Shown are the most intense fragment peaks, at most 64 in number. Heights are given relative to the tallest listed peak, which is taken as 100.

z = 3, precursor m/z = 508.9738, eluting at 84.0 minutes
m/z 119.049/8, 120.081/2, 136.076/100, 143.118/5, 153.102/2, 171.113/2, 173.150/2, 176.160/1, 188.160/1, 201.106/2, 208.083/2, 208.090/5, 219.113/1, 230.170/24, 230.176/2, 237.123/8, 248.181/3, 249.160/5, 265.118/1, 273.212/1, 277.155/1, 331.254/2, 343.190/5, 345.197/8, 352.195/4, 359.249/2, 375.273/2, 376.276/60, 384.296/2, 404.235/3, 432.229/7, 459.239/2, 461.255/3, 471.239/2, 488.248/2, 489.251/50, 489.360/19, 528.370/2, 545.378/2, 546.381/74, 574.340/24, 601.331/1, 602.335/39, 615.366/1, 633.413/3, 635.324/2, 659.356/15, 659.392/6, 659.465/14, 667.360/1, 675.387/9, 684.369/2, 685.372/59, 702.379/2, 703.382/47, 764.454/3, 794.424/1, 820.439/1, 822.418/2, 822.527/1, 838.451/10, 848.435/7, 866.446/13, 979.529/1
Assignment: (tmt)-DSGITYLGIK(tmt)
Posterior probability: 0.99
Intensity explained: 86%
Cleavages seen: 9 of 9
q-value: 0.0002
Species: Homo sapiens
Precursor neutral mass: 1523.900 Da
Labelled peaks:
136.076  imm. Y
143.118  internal GI-CO
171.113  internal GI
230.170  cleaved tag
237.123  internal TY-CO
249.160  internal YL-CO
265.118  internal TY
277.155  internal YL
345.197  b1
359.249  y1-NH3
376.276  y1
404.235  a2
432.229  b2
461.255  a3
471.239  b3-H2O
489.251  b3
489.360  y2
528.370  y3-H2O
546.381  y3
574.340  a4
602.335  b4
659.465  y4
675.387  a5
685.372  b5-H2O
703.382  b5
822.527  y5
838.451  a6
848.435  b6-H2O
866.446  b6
979.529  b7

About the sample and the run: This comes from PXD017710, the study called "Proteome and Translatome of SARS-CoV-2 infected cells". Sample from Homo sapiens. The digest was prepared with trypsin. Spectra were acquired by HCD fragmentation; the instrument was Q Exactive HF.